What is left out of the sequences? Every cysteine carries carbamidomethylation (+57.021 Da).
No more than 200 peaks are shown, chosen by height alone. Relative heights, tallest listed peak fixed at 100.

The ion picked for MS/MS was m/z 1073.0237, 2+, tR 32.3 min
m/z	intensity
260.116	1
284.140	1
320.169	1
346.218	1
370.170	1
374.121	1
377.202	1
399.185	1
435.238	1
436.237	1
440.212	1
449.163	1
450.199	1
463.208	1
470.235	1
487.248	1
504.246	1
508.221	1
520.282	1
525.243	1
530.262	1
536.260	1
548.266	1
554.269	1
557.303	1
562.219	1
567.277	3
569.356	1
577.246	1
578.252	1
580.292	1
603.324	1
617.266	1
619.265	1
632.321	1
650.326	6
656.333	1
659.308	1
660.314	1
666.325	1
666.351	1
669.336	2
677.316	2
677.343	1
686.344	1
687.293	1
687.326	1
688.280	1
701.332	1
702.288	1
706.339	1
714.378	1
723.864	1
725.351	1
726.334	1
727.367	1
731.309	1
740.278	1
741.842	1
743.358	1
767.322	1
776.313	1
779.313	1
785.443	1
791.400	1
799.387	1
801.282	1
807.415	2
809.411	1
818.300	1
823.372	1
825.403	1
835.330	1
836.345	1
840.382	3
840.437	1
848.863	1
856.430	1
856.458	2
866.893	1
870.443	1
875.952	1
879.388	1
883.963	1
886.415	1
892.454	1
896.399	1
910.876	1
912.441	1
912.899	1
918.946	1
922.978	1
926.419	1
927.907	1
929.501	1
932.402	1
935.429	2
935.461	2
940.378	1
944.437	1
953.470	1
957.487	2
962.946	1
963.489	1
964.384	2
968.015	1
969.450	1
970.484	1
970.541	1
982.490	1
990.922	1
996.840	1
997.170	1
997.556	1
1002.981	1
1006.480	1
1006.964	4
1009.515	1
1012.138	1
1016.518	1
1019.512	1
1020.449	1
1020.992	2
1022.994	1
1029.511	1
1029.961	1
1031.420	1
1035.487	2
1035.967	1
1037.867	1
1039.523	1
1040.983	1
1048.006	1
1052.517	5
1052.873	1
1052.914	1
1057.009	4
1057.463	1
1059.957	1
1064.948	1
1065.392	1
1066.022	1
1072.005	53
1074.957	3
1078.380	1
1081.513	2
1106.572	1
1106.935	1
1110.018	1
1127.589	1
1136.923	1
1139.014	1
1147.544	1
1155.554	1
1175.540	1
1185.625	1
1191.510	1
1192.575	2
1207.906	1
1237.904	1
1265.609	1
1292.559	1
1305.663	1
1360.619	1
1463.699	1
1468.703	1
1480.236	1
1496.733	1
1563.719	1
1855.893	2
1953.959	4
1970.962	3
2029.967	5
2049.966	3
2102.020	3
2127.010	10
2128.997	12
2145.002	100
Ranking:
1. SSPLYEYIQEQR(cit)SQYRP - 85%
2. something else - 15%
Modifications: citrullination on R12
Formula: C95H141N25O32
Mass error: +7.2 ppm
Bonds covered: 12 of 16
Protein: Trichohyalin (Tchh, A0A0B4J1F9)
Location: 1583-1599
Neutral mass: 2144.033 Da
Residues the ladder does not order: P3-Y5, S13-Q14, Y15-R16
Annotation:
435.238  y3
520.282  a5
530.262  b5-H2O
548.266  b5
632.321  y5-H2O
650.326  y5
659.308  b6-H2O
677.316  b6
799.387  y12++
807.415  y6
840.382  b7
935.461  y7
953.470  b8
1006.480  b16-H2O++
1006.964  b16-NH3++
1020.992  y16-NH3++
1029.511  y16++
1081.513  b9
1175.540  y9-NH3
1192.575  y9
1305.663  y10
1468.703  y11
1855.893  y14-H2O
1953.959  y15-NH3
1970.962  y15
2029.967  b16

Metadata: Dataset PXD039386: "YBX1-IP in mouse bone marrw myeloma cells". Organism of origin: Mus musculus. The sample: material: bone marrow myeloma cells; treatment: immunoprecipitation with anti-YBX1 antibody; extract: YBX1 immunoprecipitate, in-gel trypsin digest. Cleavage enzyme: trypsin. Mass spectrometer Q Exactive HF, fragmentation CID.